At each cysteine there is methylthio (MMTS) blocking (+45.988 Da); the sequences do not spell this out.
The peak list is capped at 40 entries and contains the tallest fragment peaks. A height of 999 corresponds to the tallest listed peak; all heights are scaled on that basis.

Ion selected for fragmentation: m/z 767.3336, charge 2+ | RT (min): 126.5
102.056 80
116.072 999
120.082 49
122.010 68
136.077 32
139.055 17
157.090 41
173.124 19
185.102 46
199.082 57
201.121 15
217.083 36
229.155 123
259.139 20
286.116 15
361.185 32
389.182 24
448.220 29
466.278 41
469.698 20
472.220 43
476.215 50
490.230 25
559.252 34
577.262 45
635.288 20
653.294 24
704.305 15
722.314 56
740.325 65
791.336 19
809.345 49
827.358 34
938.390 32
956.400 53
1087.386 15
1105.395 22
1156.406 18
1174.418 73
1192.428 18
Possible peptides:
1. SPSGFTYSECSLLP (high)
Modifications: only the fixed ones | Calculated monoisotopic mass: 1532.6527 Da | Precursor error: -0.0 ppm | Intensity explained: 80% | Bond coverage: 9 of 13 | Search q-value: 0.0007 | Measured neutral mass: 1532.653 Da | Order not shown by the fragments: S1-F5
Ion assignments: y1 +P (116.072); y2 +L (229.155); b5 (476.215); b6 +T (577.262); b7 +Y (740.325); b8 +S (827.358); b9 +E (956.400); b10 +C (1105.395); b11 +S (1192.428); b6-H2O (559.252); b7-H2O (722.314); b8-H2O (809.345); b9-H2O (938.390); b10-H2O (1087.386); b11-H2O (1174.418); a5 (448.220); internal SE (217.083); internal PSGF (389.182); internal PSGFT (490.230); internal PSGFTY (653.294); imm(E) (102.056); imm(F) (120.082); imm(Y) (136.077)

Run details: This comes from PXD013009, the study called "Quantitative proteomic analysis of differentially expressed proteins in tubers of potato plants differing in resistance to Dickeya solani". In terms of species, the sample is from Solanum tuberosum. Recorded for this sample: material: tuber tissue. Digestion enzyme: trypsin. The experiment used Q Exactive as its mass spectrometer.